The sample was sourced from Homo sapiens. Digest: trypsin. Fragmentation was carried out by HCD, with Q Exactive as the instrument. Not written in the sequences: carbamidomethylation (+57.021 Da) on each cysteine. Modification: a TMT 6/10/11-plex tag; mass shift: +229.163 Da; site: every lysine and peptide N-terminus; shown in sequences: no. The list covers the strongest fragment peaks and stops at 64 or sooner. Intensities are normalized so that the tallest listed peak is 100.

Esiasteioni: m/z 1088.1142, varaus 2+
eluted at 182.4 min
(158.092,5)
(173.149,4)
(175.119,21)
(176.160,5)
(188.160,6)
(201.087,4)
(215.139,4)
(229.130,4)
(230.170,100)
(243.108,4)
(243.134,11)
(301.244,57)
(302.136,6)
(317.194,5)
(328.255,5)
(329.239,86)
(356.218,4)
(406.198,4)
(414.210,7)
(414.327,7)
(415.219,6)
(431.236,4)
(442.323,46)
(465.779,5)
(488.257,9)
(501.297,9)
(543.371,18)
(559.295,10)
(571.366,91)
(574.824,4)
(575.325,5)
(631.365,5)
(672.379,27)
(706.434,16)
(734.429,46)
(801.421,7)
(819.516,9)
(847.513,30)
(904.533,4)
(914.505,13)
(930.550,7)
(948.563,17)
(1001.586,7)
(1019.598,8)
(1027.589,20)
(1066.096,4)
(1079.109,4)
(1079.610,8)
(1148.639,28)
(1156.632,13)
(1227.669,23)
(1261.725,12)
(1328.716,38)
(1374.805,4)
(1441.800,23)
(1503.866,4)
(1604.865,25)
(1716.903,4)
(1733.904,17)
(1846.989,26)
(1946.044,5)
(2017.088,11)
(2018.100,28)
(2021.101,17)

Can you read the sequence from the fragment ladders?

With a charge of 2+, the precursor at m/z 1088.1142 amounts to 2174.214 Da as a neutral molecule.

The y-ion series, read from the C-terminus, with a start of 19.018 (water plus a proton):
y1 175.119: +156.101 = R
y3 317.194: +142.075 = a mass that would fit A + A
y4 431.236: +114.042 = N
y5 488.257: +57.021 = G
y6 559.295: +71.038 = A
y7 672.379: +113.084 = L/I
y8 801.421: +129.042 = E
y9 914.505: +113.084 = L/I
y10 1027.589: +113.084 = L/I
y11 1156.632: +129.043 = E
y12 1227.669: +71.037 = A
y13 1328.716: +101.047 = T
y14 1441.800: +113.084 = L/I
y15 1604.865: +163.065 = Y
y16 1733.904: +129.039 = E
y17 1846.989: +113.085 = L/I
Interval from the last y ion to the full peptide (MH+): 328.23 = V with the terminal +229.16

b series | from N-terminus | start H+ (1.007):
b1 329.239: +328.232 = V with the terminal +229.16
b2 442.323: +113.084 = L/I
b3 571.366: +129.043 = E
b4 734.429: +163.063 = Y
b5 847.513: +113.084 = L/I
b6 948.563: +101.050 = T
b7 1019.598: +71.035 = A
b8 1148.639: +129.041 = E
b9 1261.725: +113.086 = L/I
b10 1374.805: +113.080 = L/I

These steps get as far as VLEYLTAELLELAGN(142.075 Da)R, leaving the gaps open. Mass does not tell L from I, so L stands for either.

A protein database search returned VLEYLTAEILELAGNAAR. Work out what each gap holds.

142.075: AA, 142.074 by calculation
Calculated mass 2174.215 Da; observed 2174.214 Da.

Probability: 99%
Annotated peaks: y1-NH3 (158.092), y1 (175.119), int. AE (201.087), int. LT (215.139), y2-NH3 (229.130), cleaved tag (230.170), int. AGN (243.108), int. LE (243.134), a1 (301.244), int. TAE (302.136), y3 (317.194), b1 (329.239), int. EIL (356.218), int. LEY (406.198), y4-NH3 (414.210), a2 (414.327), int. LTAE (415.219), y4 (431.236), b2 (442.323), y5 (488.257), a3 (543.371), y6 (559.295), b3 (571.366), y7 (672.379), a4 (706.434), b4 (734.429), y8 (801.421), a5 (819.516), b5 (847.513), y9 (914.505), b6-H2O (930.550), b6 (948.563), b7-H2O (1001.586), b7 (1019.598), y10 (1027.589), p-H2O++ (1079.109), p-NH3++ (1079.610), b8 (1148.639), y11 (1156.632), y12 (1227.669), b9 (1261.725), y13 (1328.716), b10 (1374.805), y14 (1441.800), y15 (1604.865), y16 (1733.904), y17 (1846.989)